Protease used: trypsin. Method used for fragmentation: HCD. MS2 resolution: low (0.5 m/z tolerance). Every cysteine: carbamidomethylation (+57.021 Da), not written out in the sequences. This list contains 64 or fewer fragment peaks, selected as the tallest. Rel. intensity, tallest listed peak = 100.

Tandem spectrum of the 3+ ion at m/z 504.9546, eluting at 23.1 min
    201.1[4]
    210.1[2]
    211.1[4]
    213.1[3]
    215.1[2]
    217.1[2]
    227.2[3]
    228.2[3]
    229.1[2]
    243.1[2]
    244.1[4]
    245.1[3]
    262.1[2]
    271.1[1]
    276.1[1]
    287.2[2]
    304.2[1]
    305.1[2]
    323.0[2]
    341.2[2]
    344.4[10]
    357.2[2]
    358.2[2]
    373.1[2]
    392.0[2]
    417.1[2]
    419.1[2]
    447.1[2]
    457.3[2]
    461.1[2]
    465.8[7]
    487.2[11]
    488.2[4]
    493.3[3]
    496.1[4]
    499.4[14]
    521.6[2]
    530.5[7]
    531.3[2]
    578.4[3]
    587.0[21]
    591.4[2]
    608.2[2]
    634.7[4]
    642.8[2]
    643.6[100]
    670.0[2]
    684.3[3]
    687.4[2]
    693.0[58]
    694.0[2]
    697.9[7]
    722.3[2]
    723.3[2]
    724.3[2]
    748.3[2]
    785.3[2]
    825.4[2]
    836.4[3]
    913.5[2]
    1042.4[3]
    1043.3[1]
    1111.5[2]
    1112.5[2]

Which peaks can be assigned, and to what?
210.1 -> b2-H2O+, 211.1 -> b2-NH3+, 341.2 -> b3+, 344.4 -> y5++, 417.1 -> y3+, 465.8 -> y7++, 499.4 -> prec-H2O+++, 530.5 -> y8++, 587.0 -> y9++, 643.6 -> y10++, 693.0 -> y11++

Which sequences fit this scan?
1. KVLLEQDRNLER	0.99

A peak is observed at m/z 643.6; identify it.
You are looking at y10++ at m/z 643.6, which corresponds to the last 10 residues (LLEQDRNLER), charge 2+.

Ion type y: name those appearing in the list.
y3, y5, y7, y8, y9, y10 and y11.

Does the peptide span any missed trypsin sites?
Cleavage did not occur after K1 and R8; the total is 2.